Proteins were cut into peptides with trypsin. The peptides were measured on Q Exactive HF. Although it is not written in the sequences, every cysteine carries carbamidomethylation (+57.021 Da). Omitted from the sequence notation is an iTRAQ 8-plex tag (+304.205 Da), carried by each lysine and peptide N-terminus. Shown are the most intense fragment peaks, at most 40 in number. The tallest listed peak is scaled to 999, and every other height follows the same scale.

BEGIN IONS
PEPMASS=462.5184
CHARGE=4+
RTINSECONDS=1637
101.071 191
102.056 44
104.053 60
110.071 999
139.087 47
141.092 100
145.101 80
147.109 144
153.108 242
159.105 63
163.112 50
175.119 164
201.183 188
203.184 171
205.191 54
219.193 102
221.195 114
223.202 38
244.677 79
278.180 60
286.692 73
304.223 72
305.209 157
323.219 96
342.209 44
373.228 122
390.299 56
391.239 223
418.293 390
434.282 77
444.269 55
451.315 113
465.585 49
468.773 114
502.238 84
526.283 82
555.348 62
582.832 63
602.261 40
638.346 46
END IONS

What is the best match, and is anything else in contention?
1. LHQLDAEKER: 0.99

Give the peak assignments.
101.071 imm(Q); 102.056 imm(E); 110.071 imm(H); 175.119 y1; 278.180 b2++; 342.209 b3++; 390.299 a1; 418.293 b1; 468.773 y5++; 526.283 y6++; 555.348 b2; 582.832 y7++; 638.346 y8-NH3++

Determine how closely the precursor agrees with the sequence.
Calculated m/z: 462.5203; error: -4.2 ppm.